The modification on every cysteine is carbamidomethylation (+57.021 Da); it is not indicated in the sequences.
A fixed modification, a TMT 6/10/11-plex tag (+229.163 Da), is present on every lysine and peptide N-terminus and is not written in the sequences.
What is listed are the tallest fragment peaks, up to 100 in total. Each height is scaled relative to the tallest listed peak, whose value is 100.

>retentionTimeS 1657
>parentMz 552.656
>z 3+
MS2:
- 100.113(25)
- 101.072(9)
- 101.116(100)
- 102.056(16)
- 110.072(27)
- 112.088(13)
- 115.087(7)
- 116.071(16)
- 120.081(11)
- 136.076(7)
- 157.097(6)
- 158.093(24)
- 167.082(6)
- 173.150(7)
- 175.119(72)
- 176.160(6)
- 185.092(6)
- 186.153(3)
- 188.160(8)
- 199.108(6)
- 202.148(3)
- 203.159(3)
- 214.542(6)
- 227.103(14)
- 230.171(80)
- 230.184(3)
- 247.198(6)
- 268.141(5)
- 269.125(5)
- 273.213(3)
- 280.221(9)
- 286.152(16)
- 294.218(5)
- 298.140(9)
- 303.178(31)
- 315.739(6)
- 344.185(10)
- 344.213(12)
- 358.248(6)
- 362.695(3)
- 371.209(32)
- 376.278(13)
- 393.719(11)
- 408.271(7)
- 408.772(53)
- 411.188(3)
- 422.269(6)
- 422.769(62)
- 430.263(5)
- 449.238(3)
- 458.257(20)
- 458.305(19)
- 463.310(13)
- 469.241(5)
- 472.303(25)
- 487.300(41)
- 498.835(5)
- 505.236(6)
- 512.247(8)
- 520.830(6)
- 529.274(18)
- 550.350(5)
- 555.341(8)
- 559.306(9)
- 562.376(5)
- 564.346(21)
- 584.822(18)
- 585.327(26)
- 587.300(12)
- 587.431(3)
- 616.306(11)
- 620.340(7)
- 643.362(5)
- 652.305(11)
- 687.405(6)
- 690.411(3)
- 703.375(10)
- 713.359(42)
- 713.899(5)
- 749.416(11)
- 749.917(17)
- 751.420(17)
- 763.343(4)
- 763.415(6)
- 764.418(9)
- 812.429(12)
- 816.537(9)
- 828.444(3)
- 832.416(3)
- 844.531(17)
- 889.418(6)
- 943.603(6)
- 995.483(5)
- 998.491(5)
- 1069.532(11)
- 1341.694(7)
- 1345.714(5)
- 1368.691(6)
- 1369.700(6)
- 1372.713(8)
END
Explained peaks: {"102.056": "E immonium", "112.088": "R-NH3 immonium", "158.093": "y1-NH3", "175.119": "y1", "230.171": "whole tag", "286.152": "y3-NH3", "294.218": "b1++", "298.140": "PEA internal", "303.178": "y3", "358.248": "b3++", "411.188": "PSPE internal", "422.769": "b4++", "472.303": "b5++", "512.247": "y5-NH3", "520.830": "b6++", "529.274": "y5", "555.341": "b7-H2O++", "564.346": "b7++", "587.431": "b1", "616.306": "y6", "713.359": "y7", "812.429": "y8", "816.537": "a4", "844.531": "b4", "943.603": "b5", "998.491": "y10", "1069.532": "y11"}
Putative peptide: KAGEVPSPEAGR
Certainty: 0.99
Runners-up: none
PTMs: only the fixed ones
Chemical formula: C66[13C]8H124N18[15N]2O22
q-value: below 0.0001
Protein match: Mitochondrial fission process protein 1 (Mtfp1, Q9CRB8)
Taxon: Mus musculus
Stretches of unproven order: P8-E9, A10-G11

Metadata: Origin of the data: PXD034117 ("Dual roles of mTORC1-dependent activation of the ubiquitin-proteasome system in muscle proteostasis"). Taxon: Mus musculus. Sample conditions: material: skeletal muscle. Digestion was done with trypsin. These spectra were measured on Q Exactive HF.